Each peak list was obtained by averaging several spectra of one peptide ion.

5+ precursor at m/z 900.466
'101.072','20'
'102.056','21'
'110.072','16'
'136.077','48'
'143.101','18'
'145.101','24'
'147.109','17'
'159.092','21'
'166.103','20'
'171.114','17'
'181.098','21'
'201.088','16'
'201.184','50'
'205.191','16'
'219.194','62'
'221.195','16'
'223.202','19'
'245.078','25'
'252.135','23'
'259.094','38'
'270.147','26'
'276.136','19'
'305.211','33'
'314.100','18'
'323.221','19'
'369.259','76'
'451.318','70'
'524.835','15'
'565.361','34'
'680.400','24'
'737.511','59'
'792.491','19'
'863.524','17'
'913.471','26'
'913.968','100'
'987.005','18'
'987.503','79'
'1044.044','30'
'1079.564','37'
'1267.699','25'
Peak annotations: 451.318 [y1+], 565.361 [y2+], 792.491 [y4+], 863.524 [y5+], 1267.699 [y9+], 737.511 [b1+], 369.259 [b1++], 524.835 [b4++], 913.968 [b10++], 987.503 [b11++], 1044.044 [b12++], 1079.564 [b13++], 171.114 [internal AV], 201.088 [internal AE], 245.078 [internal ED], 252.135 [internal PTA-H2O], 270.147 [internal PTA], 276.136 [internal FQ], 101.072 [imm. Q], 102.056 [imm. E], 159.092 [imm. W], 305.211 [cleaved tag]
Candidate sequences:
* [iTRAQ8plex]-K[iTRAQ8plex]PVN[Deamidated]SWTC[Carbamidomethyl]EDFLAVDESFQPTAVGFAEALNNK[iTRAQ8plex] - good
Mods: an iTRAQ 8-plex tag on the N-terminus, an iTRAQ 8-plex tag on K1, deamidation on N4, carbamidomethylation on C8 and an iTRAQ 8-plex tag on K32
Chemical formula: C181[13C]21H309N48[15N]3O62S
Monoisotopic mass: 4497.2930 Da
Explained intensity: 62%
Bonds covered: 11 of 31
Taxon: Escherichia coli

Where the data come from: Organism: Escherichia coli. Precursors were fragmented using HCD.